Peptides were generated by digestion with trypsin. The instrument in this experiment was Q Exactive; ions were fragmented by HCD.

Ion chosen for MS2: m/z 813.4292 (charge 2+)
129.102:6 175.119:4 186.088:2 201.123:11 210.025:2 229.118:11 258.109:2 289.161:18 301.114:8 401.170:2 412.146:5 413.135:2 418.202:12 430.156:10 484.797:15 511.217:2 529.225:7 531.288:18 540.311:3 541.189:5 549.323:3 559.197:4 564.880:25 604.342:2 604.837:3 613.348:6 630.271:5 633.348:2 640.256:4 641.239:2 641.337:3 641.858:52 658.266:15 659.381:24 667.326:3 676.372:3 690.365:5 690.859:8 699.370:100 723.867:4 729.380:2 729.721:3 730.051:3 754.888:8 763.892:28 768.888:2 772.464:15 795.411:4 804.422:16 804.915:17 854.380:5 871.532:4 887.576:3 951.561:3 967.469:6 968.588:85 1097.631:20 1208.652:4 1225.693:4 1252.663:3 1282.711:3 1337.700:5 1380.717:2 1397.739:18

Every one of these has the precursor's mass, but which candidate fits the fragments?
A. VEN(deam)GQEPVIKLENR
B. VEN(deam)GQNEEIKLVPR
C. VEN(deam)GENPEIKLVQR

A, sequence VEN(deam)GQEPVIKLENR. How many b and y ions does each candidate match? 26 for A, 13 for B and 10 for C.

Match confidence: 99%
Ions assigned: 175.119 y1, 186.088 internal-GQ, 201.123 a2, 229.118 b2, 258.109 internal-QE, 289.161 y2, 301.114 internal-N(deam)GQ, 401.170 b4, 418.202 y3, 430.156 internal-EN(deam)GQ, 484.797 y8^2+, 511.217 b5-H2O, 529.225 b5, 531.288 y4, 540.311 y9-H2O^2+, 549.323 y9^2+, 604.342 y10-H2O^2+, 613.348 y10^2+, 630.271 a6, 633.348 y11-NH3^2+, 640.256 b6-H2O, 641.239 b6-NH3, 641.858 y11^2+, 658.266 b6, 659.381 y5, 690.365 y12-H2O^2+, 690.859 y12-NH3^2+, 699.370 y12^2+, 754.888 y13-H2O^2+, 763.892 y13^2+, 772.464 y6, 804.422 parent-H2O^2+, 804.915 parent-NH3^2+, 854.380 b8, 871.532 y7, 951.561 y8-NH3, 967.469 b9, 968.588 y8, 1097.631 y9, 1208.652 b11, 1225.693 y10, 1282.711 y11, 1337.700 b12, 1380.717 y12-NH3, 1397.739 y12